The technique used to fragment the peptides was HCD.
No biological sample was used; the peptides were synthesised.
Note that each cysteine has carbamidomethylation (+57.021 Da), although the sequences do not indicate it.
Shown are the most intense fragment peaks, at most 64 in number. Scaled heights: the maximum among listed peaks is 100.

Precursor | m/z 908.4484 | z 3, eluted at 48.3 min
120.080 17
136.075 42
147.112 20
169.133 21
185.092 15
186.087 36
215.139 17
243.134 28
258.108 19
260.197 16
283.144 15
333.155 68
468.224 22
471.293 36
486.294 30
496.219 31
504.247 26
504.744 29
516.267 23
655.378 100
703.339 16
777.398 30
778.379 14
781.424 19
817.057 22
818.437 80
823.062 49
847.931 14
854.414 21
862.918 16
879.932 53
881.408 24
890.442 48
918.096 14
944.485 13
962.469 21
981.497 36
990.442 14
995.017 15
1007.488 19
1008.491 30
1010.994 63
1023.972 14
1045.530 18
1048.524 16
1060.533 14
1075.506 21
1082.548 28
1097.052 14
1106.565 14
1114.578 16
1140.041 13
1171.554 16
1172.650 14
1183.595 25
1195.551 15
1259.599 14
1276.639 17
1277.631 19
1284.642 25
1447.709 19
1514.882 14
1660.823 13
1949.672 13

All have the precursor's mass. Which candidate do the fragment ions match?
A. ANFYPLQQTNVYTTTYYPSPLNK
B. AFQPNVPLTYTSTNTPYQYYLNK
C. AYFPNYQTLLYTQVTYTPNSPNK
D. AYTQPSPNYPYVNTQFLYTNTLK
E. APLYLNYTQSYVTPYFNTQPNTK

A, namely ANFYPLQQTNVYTTTYYPSPLNK. Count of matched b and y ions: 16 for A, 1 for B, 1 for C, 2 for D and 2 for E.

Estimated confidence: firm, 98%
Matched peaks: 120.080 F immonium, 136.075 Y immonium, 147.112 y1, 185.092 int(PS), 186.087 b2, 333.155 b3, 468.224 a4, 471.293 y4, 496.219 b4, 655.378 y6, 818.437 y7, 962.469 b8, 981.497 y8, 1082.548 y9, 1114.578 y19(2+), 1183.595 y10, 1259.599 b11-17, 1276.639 b11, 1284.642 y11, 1447.709 y12, 1660.823 y14